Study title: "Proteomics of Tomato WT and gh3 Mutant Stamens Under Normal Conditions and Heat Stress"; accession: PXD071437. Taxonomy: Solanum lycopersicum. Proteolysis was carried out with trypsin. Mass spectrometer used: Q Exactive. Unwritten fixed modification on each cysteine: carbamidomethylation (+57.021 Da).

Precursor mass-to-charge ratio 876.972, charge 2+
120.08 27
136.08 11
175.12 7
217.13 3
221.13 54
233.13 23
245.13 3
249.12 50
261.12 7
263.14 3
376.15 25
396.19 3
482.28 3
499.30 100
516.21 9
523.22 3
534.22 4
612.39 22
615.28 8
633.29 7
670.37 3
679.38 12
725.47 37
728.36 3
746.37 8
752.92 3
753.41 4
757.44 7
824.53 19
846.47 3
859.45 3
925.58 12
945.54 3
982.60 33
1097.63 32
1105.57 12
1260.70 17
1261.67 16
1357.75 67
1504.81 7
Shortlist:
1) TFFPYDGTVLIPGIGR	0.99
Mods: none
Formula: C84H125N19O22
Theoretical neutral mass: 1751.9247 Da
Source protein: Cell wall protein (A0A3Q7HEZ4)
Position in protein: 19-34
Protein's organism: Solanum lycopersicum
Observed mass: 1751.929 Da
Specificity: one end was not made by the enzyme
Stretches of unproven order: T1-F2, P12-G15
Annotation: y1 +R at 175.12 | y5 at 499.30 | y6 +I at 612.39 | y7 +L at 725.47 | y8 +V at 824.53 | y9 +T at 925.58 | y10 +G at 982.60 | y11 +D at 1097.63 | y12 +Y at 1260.70 | y13 +P at 1357.75 | y13++ at 679.38 | y14 +F at 1504.81 | y14++ at 752.92 | b2 +TF at 249.12 | b3 +F at 396.19 | y5-NH3 at 482.28 | y13-H2O++ at 670.37 | a2 at 221.13 | internal FP-CO at 217.13 | internal PY-CO at 233.13 | internal FP at 245.13 | internal PY at 261.12 | internal PYD at 376.15 | internal FPYD at 523.22 | internal PYDGT at 534.22 | internal PYDGTV at 633.29 | immonium F at 120.08 | immonium Y at 136.08 | y14++ isotope at 753.41